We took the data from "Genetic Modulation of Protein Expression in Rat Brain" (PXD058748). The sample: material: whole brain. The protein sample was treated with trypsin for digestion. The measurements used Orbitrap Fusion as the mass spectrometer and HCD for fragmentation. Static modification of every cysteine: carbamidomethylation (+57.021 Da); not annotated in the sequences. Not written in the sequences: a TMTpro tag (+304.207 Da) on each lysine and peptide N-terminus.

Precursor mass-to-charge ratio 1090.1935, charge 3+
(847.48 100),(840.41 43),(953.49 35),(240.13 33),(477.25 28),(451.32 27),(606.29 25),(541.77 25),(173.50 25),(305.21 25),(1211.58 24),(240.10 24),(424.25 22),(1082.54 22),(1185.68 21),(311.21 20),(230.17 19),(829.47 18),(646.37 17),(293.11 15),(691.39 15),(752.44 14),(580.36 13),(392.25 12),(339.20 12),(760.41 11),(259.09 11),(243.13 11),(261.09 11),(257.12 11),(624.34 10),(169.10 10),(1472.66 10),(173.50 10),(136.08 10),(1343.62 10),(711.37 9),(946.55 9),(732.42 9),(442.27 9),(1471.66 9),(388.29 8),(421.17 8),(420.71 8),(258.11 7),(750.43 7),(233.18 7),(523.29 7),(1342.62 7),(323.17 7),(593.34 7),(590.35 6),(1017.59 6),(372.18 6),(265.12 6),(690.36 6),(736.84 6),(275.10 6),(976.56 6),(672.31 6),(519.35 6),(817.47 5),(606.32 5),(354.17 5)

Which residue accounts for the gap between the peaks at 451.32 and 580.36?
They sit 129.04 apart, and that matches glutamate (E) (residue mass 129.04).

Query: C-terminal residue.
Lysine (K).

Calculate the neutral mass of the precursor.
Taking the proton mass 1.00728 off the m/z and then multiplying by 3 gives 3267.559 Da.

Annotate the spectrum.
[(136.08, "imm Y"), (240.13, "internal-PAA"), (305.21, "whole tag"), (339.20, "internal-PAAV"), (354.17, "internal-ELE-H2O"), (372.18, "internal-ELE"), (392.25, "b1"), (421.17, "internal-YEQ"), (451.32, "y1"), (523.29, "b2"), (580.36, "y2"), (606.32, "b3-H2O"), (624.34, "b3"), (711.37, "b4"), (750.43, "y4-CH4SO"), (840.41, "b5"), (847.48, "y5-CH4SO"), (946.55, "y6-CH4SO"), (953.49, "b6"), (1017.59, "y7-CH4SO"), (1082.54, "b7"), (1185.68, "y9-CH4SO"), (1211.58, "b8"), (1342.62, "b9"), (1343.62, "b9 iso1"), (1471.66, "b10"), (1472.66, "b10 iso1")]

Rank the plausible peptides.
SMTSELEEMEYEQQPAAVPSM[+15.9949]EK, 99%

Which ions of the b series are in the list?
b1, b2, b3, b4, b5, b6, b7, b8, b9 and b10.